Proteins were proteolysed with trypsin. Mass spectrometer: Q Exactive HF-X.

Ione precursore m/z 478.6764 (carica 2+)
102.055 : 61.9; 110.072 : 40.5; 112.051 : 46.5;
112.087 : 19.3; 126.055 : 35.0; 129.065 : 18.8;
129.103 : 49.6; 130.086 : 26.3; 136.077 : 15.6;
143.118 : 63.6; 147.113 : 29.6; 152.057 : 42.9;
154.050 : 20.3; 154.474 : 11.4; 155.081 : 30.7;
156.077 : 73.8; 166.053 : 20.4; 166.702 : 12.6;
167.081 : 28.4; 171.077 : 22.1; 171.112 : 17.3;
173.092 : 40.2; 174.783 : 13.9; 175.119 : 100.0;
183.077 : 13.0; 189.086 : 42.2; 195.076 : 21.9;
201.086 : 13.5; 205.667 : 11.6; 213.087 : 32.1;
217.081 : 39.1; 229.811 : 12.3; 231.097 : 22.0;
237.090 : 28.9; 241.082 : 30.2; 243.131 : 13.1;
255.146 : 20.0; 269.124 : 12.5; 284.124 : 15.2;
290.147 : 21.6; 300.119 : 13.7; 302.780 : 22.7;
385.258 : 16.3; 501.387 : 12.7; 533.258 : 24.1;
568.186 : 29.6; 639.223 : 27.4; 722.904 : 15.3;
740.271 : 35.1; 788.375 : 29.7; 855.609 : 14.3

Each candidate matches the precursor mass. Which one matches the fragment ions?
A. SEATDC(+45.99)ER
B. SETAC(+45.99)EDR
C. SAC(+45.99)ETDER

B
Matched b and y ions: 4 for A, 6 for B and 1 for C.

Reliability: 99%
Annotated peaks: 175.119 y1, 290.147 y2, 568.186 y4, 639.223 y5, 740.271 y6, 217.081 b2, 300.119 b3-H2O, 189.086 a2, 102.055 E immonium, 112.087 R-NH3 immonium